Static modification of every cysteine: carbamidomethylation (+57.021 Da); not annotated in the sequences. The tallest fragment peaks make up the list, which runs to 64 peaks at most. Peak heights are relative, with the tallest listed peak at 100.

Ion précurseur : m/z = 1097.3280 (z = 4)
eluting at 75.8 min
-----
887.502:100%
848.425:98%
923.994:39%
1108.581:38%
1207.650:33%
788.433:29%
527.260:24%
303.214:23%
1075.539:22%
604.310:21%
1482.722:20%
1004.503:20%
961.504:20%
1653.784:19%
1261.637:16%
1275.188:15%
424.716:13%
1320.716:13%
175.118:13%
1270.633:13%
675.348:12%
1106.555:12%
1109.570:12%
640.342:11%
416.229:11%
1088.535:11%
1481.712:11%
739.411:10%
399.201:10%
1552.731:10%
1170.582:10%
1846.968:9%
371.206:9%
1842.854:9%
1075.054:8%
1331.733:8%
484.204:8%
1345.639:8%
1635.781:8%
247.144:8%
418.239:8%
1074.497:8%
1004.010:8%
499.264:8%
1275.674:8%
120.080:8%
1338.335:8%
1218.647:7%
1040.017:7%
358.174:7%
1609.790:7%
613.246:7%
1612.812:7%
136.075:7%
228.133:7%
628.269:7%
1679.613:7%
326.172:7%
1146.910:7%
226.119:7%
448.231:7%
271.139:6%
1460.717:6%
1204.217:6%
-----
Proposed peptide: PPYFVALVPQEEELDDQKIQVTPPGFQLVFLPFADDKR
Est. probability: 90%
Mods: none
Monoisotopic mass: 4385.2624 Da
Error: +4.7 ppm
Share of listed intensity explained: 71%
Backbone bonds with an ion: 18 of 37
Order taken from the database: P1-Y3, F4-V5, P9-L14, Q17-I19, V21-T22, P23-Q27, P32-D35
Assigned peaks:
m/z 175.118: y1
m/z 303.214: y2
m/z 418.239: y3
m/z 848.425: y7
m/z 424.716: y7^2+
m/z 961.504: y8
m/z 1108.581: y9
m/z 1207.650: y10
m/z 1320.716: y11
m/z 1846.968: y16
m/z 923.994: y16^2+
m/z 1261.637: y33^3+
m/z 358.174: b3
m/z 604.310: b5
m/z 675.348: b6
m/z 788.433: b7
m/z 887.502: b8
m/z 1612.812: b14
m/z 1842.854: b16
m/z 1106.555: b19^2+
m/z 1170.582: b20^2+
m/z 1270.633: b22^2+
m/z 1481.712: b13-H2O
m/z 1482.722: b13-NH3
m/z 1460.717: b26-H2O^2+
m/z 226.119: internal PQ
m/z 228.133: internal QV
m/z 247.144: internal FV
m/z 399.201: internal PPGF
m/z 484.204: internal PQEE
m/z 527.260: internal PPGFQ
m/z 613.246: internal PQEEE
m/z 640.342: internal PPGFQL
m/z 120.080: immonium F
m/z 136.075: immonium Y

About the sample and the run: In terms of species, the sample is from Homo sapiens. Conditions of this sample: clinical group: histologically normal; time: fetal; material: testis; extract: basic reversed-phase peptide fractionation; method: basic reversed-phase fractionation, LTQ Orbitrap Elite; fraction: 02. Fragmentation method: HCD.